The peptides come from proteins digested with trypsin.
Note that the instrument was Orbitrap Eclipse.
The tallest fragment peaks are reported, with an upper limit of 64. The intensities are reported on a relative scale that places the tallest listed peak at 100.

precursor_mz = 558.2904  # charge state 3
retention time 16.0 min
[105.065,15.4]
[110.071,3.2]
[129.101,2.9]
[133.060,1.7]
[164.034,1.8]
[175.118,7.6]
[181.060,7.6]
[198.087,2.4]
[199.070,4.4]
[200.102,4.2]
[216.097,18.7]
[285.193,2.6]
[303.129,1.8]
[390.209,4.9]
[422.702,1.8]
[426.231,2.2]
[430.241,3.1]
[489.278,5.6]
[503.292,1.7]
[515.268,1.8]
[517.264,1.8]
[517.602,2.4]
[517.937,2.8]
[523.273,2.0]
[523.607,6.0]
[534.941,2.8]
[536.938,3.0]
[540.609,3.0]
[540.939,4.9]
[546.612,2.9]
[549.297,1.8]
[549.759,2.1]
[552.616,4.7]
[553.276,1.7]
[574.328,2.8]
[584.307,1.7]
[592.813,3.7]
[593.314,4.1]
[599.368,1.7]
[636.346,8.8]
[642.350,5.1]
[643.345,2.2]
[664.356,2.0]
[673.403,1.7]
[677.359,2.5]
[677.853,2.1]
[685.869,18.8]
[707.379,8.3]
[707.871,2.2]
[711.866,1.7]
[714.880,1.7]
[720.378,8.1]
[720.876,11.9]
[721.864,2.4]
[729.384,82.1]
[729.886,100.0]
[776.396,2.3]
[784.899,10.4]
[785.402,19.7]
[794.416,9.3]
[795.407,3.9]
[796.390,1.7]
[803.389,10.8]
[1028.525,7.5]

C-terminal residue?
R = arginine.

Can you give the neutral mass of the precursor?
That works out to 1671.849 Da: (m/z − 1.00728) × 3.

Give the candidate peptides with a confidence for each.
1) SQSSVRPHSAFVTNR, 0.99

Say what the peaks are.
175.12  y1
390.21  y3
489.28  y4
636.35  y5
707.38  y6
794.42  y7
1028.53  y9
592.81  y10^2+
642.35  y11^2+
685.87  y12^2+
729.38  y13^2+
216.10  b2
303.13  b3
776.40  y7-H2O
584.31  y10-NH3^2+
677.36  y12-NH3^2+
720.38  y13-H2O^2+
720.88  y13-NH3^2+
784.90  y14-NH3^2+
198.09  b2-H2O
199.07  b2-NH3
552.62  precursor-NH3^3+
430.24  SSVR internal
110.07  imm. H
593.31  y10^2+ iso1
729.89  y13^2+ iso1